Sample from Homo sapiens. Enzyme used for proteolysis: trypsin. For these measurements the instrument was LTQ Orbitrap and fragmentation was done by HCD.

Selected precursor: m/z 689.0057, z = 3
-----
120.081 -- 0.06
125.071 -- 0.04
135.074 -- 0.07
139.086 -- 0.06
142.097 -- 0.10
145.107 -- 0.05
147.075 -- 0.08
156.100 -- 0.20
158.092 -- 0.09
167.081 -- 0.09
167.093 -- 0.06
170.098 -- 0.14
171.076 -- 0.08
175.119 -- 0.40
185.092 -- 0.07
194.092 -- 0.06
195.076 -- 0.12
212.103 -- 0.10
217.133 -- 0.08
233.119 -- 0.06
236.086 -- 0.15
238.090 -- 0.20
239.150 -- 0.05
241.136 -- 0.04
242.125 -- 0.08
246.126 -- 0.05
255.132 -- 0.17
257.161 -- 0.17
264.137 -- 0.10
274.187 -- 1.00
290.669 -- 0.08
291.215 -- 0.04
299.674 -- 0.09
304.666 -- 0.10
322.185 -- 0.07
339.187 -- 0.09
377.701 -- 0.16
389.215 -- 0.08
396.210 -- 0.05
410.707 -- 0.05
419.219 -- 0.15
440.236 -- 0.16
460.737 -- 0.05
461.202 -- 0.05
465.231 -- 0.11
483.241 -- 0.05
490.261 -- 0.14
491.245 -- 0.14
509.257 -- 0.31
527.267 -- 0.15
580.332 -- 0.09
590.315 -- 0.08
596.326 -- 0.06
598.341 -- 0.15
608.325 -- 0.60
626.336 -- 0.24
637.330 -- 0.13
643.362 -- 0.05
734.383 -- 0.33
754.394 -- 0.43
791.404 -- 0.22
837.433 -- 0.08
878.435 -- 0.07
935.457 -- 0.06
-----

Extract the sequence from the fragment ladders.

The precursor has m/z 689.0057 and charge 3+, which gives a neutral mass of 2063.995 Da.

Here is the y series, read from the C-terminus and starting from water plus a proton (19.018):
y1 175.119: +156.101 = R
y2 274.187: +99.068 = V
y3 389.215: +115.028 = D
y4 490.261: +101.046 = T
y5 637.330: +147.069 = F
y6 734.383: +97.053 = P
y7 791.404: +57.021 = G
y8 878.435: +87.031 = S
y9 935.457: +57.022 = G
Remaining mass between the last y ion and MH+: 1129.55 = unidentified residues

b-ion ladder, read starting at the N-terminus, from a single proton (1.007):
b1 339.187: +338.180 = H(+57.02) with the terminal +144.10
b2 440.236: +101.049 = T
b3 527.267: +87.031 = S
b4 626.336: +99.069 = V
b5 754.394: +128.058 = Q

b 754.394 plus y 935.457 differs from the neutral mass plus two protons by 376.16 = unidentified residues

Reading, N- to C-terminus: (itraq4)-H(cam)TSVQ<gap 376.16>GSGPFTDVR (unresolved stretches are given as masses).

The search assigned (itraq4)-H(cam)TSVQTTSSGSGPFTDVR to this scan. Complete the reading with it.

- TTSS: calculated 376.159, observed 376.16
Calculated mass 2063.999 Da; observed 2063.995 Da.

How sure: 90%
Labelled peaks:
120.081: Imm-F
145.107: whole tag
158.092: y1-17
170.098: b1^2+
175.119: y1
255.132: b3-18^2+
257.161: y2-17
264.137: b3^2+
274.187: y2
304.666: b4-18^2+
339.187: b1
377.701: b5^2+
389.215: y3
396.210: y7^2+
419.219: b6-18^2+
440.236: b2
461.202: internal PFTD
490.261: y4
509.257: b3-18
527.267: b3
598.341: a4
608.325: b4-18
626.336: b4
637.330: y5
734.383: y6
754.394: b5
791.404: y7
837.433: b6-18
878.435: y8
935.457: y9